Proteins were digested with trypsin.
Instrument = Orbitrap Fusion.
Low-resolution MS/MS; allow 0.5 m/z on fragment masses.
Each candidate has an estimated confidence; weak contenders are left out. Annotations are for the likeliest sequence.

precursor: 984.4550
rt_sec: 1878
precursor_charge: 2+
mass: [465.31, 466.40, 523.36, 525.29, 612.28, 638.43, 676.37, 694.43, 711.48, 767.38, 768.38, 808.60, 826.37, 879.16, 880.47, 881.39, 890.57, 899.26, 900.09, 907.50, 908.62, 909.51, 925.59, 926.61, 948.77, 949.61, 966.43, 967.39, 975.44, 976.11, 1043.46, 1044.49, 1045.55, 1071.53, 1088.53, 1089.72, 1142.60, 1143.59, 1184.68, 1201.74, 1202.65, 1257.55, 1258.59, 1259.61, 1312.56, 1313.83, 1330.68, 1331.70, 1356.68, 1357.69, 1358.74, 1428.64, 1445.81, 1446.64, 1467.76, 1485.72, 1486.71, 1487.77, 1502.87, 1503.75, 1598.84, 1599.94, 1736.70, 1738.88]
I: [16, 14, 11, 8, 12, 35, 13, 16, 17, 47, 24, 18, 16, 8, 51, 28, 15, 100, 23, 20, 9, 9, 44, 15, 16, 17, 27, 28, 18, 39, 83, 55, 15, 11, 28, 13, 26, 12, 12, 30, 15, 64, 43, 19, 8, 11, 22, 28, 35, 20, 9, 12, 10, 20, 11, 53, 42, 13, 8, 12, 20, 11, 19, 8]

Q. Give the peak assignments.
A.
- b5-H2O, 465.31
- y5, 523.36
- b6, 612.28
- y6, 638.43
- b7-NH3, 694.43
- b7, 711.48
- y7, 767.38
- y7 13C, 768.38
- b8-H2O, 808.60
- b8, 826.37
- y8, 880.47
- y8 13C, 881.39
- y16++, 899.26
- b9-H2O, 907.50
- b9-H2O 13C, 908.62
- b9, 925.59
- b9 13C, 926.61
- precursor-H2O++, 975.44
- y9, 1043.46
- y9 13C, 1044.49
- b10-NH3, 1071.53
- b10, 1088.53
- b10 13C, 1089.72
- y10, 1142.60
- y10 13C, 1143.59
- b11-NH3, 1184.68
- b11, 1201.74
- b11 13C, 1202.65
- y11, 1257.55
- y11 13C, 1258.59
- b12-H2O, 1312.56
- b12-NH3, 1313.83
- b12, 1330.68
- y12, 1356.68
- y12 13C, 1357.69
- b13-NH3, 1428.64
- b13, 1445.81
- y13-H2O, 1467.76
- y13, 1485.72
- y13 13C, 1486.71
- b14, 1502.87
- y14, 1598.84
- y14 13C, 1599.94
- b16, 1736.70

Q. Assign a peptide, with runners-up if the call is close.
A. GNPTIEVDVYLEDGSM(+15.99)GR (99%)

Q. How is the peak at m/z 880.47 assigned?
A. m/z 880.47 is y8: the last 8 residues (LEDGSMGR), charge 1+.

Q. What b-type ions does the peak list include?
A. b6, b7, b8, b9, b10, b11, b12, b13, b14 and b16.